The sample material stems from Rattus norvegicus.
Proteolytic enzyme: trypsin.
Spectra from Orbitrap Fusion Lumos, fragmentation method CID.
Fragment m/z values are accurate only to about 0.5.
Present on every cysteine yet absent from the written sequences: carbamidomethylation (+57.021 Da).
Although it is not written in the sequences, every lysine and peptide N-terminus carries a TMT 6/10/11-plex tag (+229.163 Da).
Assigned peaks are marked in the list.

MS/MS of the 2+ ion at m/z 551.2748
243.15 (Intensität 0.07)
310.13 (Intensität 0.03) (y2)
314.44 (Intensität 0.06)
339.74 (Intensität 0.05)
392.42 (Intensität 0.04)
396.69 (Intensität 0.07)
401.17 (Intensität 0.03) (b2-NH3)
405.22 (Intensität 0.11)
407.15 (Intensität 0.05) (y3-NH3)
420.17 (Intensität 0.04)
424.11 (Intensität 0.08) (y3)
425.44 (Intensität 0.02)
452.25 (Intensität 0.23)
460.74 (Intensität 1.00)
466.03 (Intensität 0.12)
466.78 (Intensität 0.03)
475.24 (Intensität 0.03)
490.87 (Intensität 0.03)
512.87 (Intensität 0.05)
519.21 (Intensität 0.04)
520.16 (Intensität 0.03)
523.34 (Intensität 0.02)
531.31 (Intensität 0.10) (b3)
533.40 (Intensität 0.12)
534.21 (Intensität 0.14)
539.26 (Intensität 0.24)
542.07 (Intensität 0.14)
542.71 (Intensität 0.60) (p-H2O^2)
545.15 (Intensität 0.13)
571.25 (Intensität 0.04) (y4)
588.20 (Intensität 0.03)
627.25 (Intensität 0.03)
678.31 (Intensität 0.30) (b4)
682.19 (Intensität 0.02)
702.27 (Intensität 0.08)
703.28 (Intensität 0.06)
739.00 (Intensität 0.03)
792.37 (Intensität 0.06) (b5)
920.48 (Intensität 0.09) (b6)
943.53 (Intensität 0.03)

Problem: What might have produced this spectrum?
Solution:
1. TSLM(+15.99)NQY - 99%

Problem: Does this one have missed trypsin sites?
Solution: No, none.